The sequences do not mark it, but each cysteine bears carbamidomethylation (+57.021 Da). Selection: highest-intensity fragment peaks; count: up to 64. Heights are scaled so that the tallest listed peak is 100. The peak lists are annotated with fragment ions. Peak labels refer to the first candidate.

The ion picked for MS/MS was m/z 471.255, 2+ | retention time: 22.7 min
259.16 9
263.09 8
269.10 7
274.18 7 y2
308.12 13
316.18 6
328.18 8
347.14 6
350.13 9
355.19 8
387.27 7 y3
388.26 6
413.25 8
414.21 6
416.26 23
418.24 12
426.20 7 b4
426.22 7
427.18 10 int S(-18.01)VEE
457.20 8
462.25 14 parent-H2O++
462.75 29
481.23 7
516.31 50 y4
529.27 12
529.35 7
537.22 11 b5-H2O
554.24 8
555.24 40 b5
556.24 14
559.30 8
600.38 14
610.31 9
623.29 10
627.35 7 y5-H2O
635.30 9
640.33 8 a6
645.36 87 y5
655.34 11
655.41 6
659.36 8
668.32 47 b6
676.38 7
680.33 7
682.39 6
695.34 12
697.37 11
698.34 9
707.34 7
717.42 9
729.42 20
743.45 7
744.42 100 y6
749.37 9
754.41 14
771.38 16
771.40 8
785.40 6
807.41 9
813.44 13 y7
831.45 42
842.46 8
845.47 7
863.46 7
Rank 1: QS(-18.01)VEEIVR
Est. probability: 0.85
Calculated mass: 940.4978 Da | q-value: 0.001 | Taxon: Homo sapiens

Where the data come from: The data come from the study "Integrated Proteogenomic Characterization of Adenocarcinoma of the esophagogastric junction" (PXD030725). The specimen is from Homo sapiens. Sample conditions: material: esophagogastric junction tissue. Peptides were generated by digestion with trypsin. MS/MS acquired on autoflex.